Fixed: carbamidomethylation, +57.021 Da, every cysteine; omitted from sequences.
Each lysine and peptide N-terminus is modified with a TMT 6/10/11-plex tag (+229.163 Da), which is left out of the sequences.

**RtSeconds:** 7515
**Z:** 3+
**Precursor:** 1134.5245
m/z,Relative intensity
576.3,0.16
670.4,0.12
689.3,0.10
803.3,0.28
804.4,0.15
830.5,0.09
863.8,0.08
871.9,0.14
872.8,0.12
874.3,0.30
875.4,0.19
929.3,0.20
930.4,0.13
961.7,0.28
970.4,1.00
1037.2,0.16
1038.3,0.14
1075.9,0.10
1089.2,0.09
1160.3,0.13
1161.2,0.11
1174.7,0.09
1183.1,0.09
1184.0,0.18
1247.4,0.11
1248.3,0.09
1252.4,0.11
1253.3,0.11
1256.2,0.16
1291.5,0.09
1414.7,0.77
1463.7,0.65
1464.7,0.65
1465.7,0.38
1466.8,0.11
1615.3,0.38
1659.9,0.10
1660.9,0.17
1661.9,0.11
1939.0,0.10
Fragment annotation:
y4	576.3
b5	670.4
y5	689.3
y6	803.3
y6 iso1	804.4
b14++ or b6	830.5
y15++	871.9
y7	874.3
y7 iso1	875.4
b7	929.3
b7 iso1	930.4
y17++	970.4
y8	1037.2
b19++	1075.9
b8	1089.2
b9	1160.3
b9 iso1	1161.2
b21++	1183.1
b10	1247.4
b10 iso1	1248.3
y10	1252.4
y10 iso1	1253.3
b12	1463.7
b12 iso1	1464.7
b14	1659.9
Assignment: AQAGLCVCASSEPVCGSDANTYANLCQLR
Certainty: 0.99
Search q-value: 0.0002
Source protein: Serine protease HTRA1 (HTRA1, Q92743)
Protein positions: 105-133
Taxon: Homo sapiens
Neutral mass: 3400.552 Da
Order taken from the database: A1-L5, C6-V7, S11-E12, P13-V14, C15-A19, N20-T21, C26-R29

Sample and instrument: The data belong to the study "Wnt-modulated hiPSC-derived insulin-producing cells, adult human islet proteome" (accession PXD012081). organism=Homo sapiens. Sample conditions: run type: fraction series; material: hiPSC-derived pancreatic endocrine cells and adult pancreatic islets (mixed in TMT pool); extract: basic pH reversed-phase peptide fraction. Peptides were produced with trypsin as the protease. Recorded with CID fragmentation (instrument: Orbitrap Fusion). Fragment tolerance: 0.5 m/z.